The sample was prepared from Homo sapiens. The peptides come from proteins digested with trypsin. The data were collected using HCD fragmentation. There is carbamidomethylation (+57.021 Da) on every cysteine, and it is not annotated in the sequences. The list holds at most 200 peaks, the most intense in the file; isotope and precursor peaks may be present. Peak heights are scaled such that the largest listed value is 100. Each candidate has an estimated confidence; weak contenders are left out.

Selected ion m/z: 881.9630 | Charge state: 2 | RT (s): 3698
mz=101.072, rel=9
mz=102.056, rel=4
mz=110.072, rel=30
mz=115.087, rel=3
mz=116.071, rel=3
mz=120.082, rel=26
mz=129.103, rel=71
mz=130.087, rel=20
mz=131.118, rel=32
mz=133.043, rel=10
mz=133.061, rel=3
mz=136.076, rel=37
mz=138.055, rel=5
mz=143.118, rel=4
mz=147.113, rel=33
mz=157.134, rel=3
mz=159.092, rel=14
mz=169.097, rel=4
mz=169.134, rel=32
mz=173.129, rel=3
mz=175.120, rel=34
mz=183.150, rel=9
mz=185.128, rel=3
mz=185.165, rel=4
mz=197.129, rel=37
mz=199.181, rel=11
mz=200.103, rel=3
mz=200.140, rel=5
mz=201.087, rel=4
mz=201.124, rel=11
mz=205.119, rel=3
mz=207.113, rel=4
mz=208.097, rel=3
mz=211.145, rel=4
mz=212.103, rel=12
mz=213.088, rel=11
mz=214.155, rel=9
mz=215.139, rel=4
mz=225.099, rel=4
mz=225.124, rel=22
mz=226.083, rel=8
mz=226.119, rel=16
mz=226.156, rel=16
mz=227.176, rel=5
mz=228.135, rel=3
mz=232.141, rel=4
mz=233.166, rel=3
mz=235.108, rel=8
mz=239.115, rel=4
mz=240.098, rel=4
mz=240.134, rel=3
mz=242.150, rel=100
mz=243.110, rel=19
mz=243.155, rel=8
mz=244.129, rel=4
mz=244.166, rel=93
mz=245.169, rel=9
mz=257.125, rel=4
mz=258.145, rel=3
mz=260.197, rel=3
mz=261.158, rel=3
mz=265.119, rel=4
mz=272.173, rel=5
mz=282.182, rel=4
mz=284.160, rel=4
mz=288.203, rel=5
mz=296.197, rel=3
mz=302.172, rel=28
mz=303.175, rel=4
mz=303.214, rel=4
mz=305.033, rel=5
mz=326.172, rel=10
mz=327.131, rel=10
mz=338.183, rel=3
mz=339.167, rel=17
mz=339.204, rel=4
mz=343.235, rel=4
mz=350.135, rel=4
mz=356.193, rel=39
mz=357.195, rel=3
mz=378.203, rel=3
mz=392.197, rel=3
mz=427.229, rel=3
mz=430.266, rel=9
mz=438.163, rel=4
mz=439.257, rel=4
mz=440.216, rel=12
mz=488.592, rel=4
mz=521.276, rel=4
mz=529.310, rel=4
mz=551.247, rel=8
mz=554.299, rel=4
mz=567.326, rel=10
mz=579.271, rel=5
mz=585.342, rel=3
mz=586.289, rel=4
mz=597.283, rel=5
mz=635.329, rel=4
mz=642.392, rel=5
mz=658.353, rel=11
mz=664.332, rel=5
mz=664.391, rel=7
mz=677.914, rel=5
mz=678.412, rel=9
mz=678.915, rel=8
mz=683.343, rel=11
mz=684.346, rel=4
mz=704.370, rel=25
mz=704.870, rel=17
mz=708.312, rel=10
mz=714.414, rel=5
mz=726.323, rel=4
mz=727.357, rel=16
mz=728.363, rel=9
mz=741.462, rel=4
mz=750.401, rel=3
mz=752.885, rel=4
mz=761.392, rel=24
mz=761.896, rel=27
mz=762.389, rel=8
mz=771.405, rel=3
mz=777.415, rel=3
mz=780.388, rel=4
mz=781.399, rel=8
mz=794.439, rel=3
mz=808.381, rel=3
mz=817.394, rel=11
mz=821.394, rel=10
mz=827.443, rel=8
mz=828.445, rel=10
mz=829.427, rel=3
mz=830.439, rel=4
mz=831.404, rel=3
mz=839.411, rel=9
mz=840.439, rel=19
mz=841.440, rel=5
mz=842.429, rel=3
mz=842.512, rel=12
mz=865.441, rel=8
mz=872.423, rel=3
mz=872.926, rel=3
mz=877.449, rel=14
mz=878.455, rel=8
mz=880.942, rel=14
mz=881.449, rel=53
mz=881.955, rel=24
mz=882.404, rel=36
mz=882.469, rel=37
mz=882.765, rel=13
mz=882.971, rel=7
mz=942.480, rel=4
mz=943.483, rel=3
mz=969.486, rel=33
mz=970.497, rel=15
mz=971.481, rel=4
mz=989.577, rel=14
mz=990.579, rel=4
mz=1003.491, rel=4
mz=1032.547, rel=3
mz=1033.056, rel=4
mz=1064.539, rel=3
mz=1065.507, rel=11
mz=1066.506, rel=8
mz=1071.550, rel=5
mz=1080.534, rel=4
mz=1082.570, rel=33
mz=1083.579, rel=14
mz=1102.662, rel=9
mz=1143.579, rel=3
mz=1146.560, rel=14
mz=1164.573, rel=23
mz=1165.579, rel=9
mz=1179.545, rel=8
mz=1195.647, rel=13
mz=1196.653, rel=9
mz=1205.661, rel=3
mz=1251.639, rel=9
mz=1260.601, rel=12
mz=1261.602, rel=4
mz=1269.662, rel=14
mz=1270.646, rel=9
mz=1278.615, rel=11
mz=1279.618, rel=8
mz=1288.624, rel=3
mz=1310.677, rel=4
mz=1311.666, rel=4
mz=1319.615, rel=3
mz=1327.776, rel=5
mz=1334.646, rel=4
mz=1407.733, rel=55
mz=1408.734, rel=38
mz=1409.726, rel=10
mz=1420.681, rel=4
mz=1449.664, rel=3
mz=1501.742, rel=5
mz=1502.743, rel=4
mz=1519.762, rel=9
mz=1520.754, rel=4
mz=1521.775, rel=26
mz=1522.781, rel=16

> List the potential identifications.
LQNPDLLELCHSVPK
ID confidence: firm

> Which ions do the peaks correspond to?
m/z 101.07: Q immonium
m/z 102.06: E immonium
m/z 110.07: H immonium
m/z 129.10: y1-18
m/z 130.09: y1-17
m/z 133.04: C(cam) immonium
m/z 147.11: y1
m/z 169.13: VP-28 internal
m/z 197.13: VP internal
m/z 199.18: LL-28 internal
m/z 212.10: NP internal
m/z 213.09: PD internal
m/z 214.16: a2
m/z 225.10: HS internal
m/z 225.12: b2-17
m/z 226.16: y2-18
m/z 227.18: LL internal
m/z 242.15: b2
m/z 243.11: QN internal
m/z 243.16: b2 isotope
m/z 244.17: y2
m/z 245.17: y2 isotope
m/z 284.16: SVP internal
m/z 326.17: PDL internal
m/z 327.13: NPD internal
m/z 338.18: b3-18
m/z 339.17: b3-17
m/z 343.24: y3
m/z 356.19: b3
m/z 357.20: b3 isotope
m/z 430.27: y4
m/z 439.26: PDLL internal
m/z 440.22: NPDL internal
m/z 551.25: b5-17
m/z 567.33: y5
m/z 664.33: b6-17
m/z 704.37: y12^2
m/z 704.87: y12^2 isotope
m/z 727.36: y6
m/z 728.36: y6 isotope
m/z 752.89: y13-17^2
m/z 761.39: y13^2
m/z 761.90: y13^2 isotope
m/z 777.42: b7-17
m/z 794.44: b7
m/z 840.44: y7
m/z 841.44: y7 isotope
m/z 969.49: y8
m/z 970.50: y8 isotope
m/z 1082.57: y9
m/z 1083.58: y9 isotope
m/z 1195.65: y10
m/z 1196.65: y10 isotope
m/z 1310.68: y11
m/z 1407.73: y12
m/z 1408.73: y12 isotope
m/z 1409.73: y12 2nd isotope
m/z 1420.68: b12
m/z 1501.74: b13-18
m/z 1502.74: b13-18 isotope
m/z 1519.76: b13
m/z 1520.75: b13 isotope
m/z 1521.78: y13
m/z 1522.78: y13 isotope